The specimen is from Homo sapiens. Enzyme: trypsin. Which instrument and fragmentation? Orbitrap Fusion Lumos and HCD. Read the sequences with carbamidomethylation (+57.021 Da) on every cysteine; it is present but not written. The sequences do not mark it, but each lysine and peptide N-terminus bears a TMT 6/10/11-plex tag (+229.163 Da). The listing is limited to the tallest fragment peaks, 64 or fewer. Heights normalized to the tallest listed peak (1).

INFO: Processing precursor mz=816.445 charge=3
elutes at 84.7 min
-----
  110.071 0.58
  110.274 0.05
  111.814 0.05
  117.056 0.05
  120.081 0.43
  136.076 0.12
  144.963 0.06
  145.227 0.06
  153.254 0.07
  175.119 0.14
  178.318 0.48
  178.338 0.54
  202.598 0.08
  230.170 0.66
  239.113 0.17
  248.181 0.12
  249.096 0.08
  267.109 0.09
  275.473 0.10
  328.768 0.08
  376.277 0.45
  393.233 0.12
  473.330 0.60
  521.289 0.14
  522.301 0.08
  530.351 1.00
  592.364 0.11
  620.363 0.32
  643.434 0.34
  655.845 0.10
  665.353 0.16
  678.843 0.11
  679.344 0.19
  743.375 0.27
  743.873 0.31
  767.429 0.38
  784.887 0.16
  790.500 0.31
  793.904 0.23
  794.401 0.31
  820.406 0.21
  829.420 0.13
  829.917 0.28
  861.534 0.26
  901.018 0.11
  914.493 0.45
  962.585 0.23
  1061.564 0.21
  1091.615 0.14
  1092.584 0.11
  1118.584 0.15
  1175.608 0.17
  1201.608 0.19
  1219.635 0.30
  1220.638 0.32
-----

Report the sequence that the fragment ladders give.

The neutral mass of the precursor (m/z 816.445, 3+) is 2446.313 Da.

The y series goes from the C-terminus, and its starting value is water plus a proton (19.018):
y1 376.277: +357.259 = K(+229.16)
y2 473.330: +97.053 = P
y3 530.351: +57.021 = G
y4 643.434: +113.083 = L/I
y5 790.500: +147.066 = F
y6 861.534: +71.034 = A
y7 962.585: +101.051 = T
y8 1091.615: +129.030 = E
Remaining mass between the last y ion and MH+: 1355.71 = an unassigned stretch

b ions in order from the N-terminus, measured from a proton (1.007):
b1 393.233: +392.226 = Y with the terminal +229.16
b2 521.289: +128.056 = Q
b3 620.363: +99.074 = V
b4 767.429: +147.066 = F
b5 914.493: +147.064 = F
b6 1061.564: +147.071 = F
b7 1118.584: +57.020 = G
b8 1219.635: +101.051 = T

Given the precursor mass, the b ion at 1219.635 and the y ion at 1091.615 break bonds that are 137.08 apart: H

The peptide that matches is YQVFFFGTHETAFLGPK, with a calculated mass of 2446.309 Da. The mass differences alone cannot distinguish L from I.

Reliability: 0.99
Annotated peaks: 376.277 -> y1 | 473.330 -> y2 | 530.351 -> y3 | 643.434 -> y4 | 790.500 -> y5 | 861.534 -> y6 | 962.585 -> y7 | 1091.615 -> y8 | 393.233 -> b1 | 521.289 -> b2 | 620.363 -> b3 | 767.429 -> b4 | 914.493 -> b5 | 1061.564 -> b6 | 1118.584 -> b7 | 1219.635 -> b8 | 678.843 -> b9^2 | 743.375 -> b10^2 | 793.904 -> b11^2 | 829.420 -> b12^2 | 1201.608 -> b8-H2O | 784.887 -> b11-H2O^2 | 820.406 -> b12-H2O^2 | 592.364 -> a3 | 239.113 -> internal-TH | 249.096 -> internal-HE-H2O | 267.109 -> internal-HE | 110.071 -> immonium H | 120.081 -> immonium F | 136.076 -> immonium Y | 230.170 -> intact tag | 743.873 -> b10^2 iso1 | 794.401 -> b11^2 iso1 | 1220.638 -> b8 iso1